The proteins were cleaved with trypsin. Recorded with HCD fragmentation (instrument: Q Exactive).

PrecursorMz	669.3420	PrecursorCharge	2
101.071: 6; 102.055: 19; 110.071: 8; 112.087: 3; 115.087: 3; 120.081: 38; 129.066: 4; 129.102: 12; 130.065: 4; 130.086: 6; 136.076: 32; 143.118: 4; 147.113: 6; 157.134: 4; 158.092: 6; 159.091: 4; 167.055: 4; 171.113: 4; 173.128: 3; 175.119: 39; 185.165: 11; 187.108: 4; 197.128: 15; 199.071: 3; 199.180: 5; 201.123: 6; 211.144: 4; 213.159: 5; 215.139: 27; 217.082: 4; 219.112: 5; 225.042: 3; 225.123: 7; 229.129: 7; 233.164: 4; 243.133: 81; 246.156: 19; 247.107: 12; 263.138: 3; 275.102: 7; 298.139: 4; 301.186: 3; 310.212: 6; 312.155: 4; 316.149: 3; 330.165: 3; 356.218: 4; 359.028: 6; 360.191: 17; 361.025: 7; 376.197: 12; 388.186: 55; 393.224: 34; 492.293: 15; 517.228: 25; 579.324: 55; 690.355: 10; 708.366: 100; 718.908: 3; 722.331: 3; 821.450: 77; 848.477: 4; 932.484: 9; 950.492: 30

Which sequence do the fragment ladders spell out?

With a charge of 2+, the precursor at m/z 669.3420 amounts to 1336.669 Da as a neutral molecule.

y fragments, read from the C-terminus, starting with one water and one proton (19.018):
y1 175.119: +156.101 = R
y2 246.156: +71.037 = A
y3 393.224: +147.068 = F
y4 492.293: +99.069 = V
y5 579.324: +87.031 = S
y6 708.366: +129.042 = E
y7 821.450: +113.084 = L/I
y8 950.492: +129.042 = E
What is left from the last y ion to MH+: 387.18 = residues not identified by this step

The b ladder begins at 1.007 (a proton) and is read from the N-terminus:
b(n) 275.102: +274.095 = residues not identified by this step
b(n) 388.186: +113.084 = L/I
b(n) 517.228: +129.042 = E

Together the steps give {274.095}LELESVFAR, with each open stretch written as its mass. Read L as L or I.

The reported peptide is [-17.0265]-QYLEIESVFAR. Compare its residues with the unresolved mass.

[-17.0265]-QY weighs 274.095, for the gap of 274.095.
Peptide mass: 1336.666 Da (calculated).

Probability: 99%
Assigned peaks: 708.37 y6, 243.13 internal-LE, 821.45 y7, 388.19 b3, 579.32 y5, 175.12 y1, 120.08 immonium F, 393.22 y3, 136.08 immonium Y, 950.49 y8, 215.14 internal-LE-CO, 517.23 b4, 102.06 immonium E, 246.16 y2, 360.19 a3, 492.29 y4, 376.20 y3-NH3, 247.11 a2, 690.36 y6-H2O, 932.48 y8-H2O, 229.13 y2-NH3, 225.12 internal-LE-H2O, 275.10 b2, 158.09 y1-NH3, 101.07 immonium Q, 219.11 internal-FA, 298.14 internal-ESV-H2O, 356.22 internal-LEI, 217.08 internal-ES, 187.11 internal-SV, 312.16 internal-IES-H2O, 316.15 internal-ESV, 330.17 internal-IES, 199.07 internal-ES-H2O, 112.09 immonium R-NH3